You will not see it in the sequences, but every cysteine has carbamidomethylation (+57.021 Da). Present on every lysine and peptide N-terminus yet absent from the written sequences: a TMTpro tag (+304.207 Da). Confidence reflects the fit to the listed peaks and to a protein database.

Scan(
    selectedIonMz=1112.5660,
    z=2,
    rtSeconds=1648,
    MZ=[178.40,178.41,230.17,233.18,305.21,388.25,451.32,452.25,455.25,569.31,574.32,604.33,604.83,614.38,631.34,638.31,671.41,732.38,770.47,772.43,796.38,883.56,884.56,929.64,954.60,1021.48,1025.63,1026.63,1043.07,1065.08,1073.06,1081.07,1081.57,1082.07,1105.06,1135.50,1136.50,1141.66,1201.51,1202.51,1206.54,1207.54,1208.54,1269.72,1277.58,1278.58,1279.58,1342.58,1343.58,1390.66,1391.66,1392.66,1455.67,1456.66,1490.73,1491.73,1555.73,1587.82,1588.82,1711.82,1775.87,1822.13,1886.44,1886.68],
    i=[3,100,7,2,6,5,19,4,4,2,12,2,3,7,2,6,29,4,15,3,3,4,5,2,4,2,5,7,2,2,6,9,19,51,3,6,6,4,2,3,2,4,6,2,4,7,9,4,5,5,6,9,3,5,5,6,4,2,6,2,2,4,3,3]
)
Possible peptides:
1) M[Oxidation]ADGTCQDAAIVGYK - near certain, 99%
Intensity explained: 33% | Bond coverage: 10 of 14 | Source protein: Profilin-1 (PFN1, P07737) | Protein's organism: Homo sapiens | Cleavage: one end was not made by the enzyme | Stretches of unproven order: A2-D3, G4-T5, C6-D8
Fragment annotation: 671.41 (y3), 451.32 (y1), 770.47 (y4), 574.32 (b3-CH4SO), 1392.66 (b11-CH4SO M+2), 614.38 (y2), 1391.66 (b11-CH4SO M+1), 305.21 (intact tag), 1136.50 (b8-CH4SO M+1), 1135.50 (b8-CH4SO), 638.31 (b3), 1390.66 (b11-CH4SO), 884.56 (y5 M+1), 1025.63 (y7), 883.56 (y5), 732.38 (b5-CH4SO), 1277.58 (b10-CH4SO), 452.25 (b1), 954.60 (y6), 796.38 (b5), 1206.54 (b9-CH4SO), 631.34 (b4-CH4SO)

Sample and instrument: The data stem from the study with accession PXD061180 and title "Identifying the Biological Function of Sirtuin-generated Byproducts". The sample was sourced from Homo sapiens. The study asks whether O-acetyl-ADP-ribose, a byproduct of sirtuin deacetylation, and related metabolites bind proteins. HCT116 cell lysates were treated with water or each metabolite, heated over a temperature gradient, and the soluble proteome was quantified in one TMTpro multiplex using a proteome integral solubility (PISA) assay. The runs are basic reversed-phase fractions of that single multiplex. Recorded for this sample: strain: HCT116; material: cell lysate; extract: soluble fraction after 48-58 °C heat gradient; multiplexed treatments: water control, O-acetyl-ADP-ribose, ADP-ribose, nicotinamide, NAD, AMP (1 mM each). Proteolysis: trypsin. Spectra were acquired by HCD fragmentation; the instrument was Orbitrap Fusion Lumos.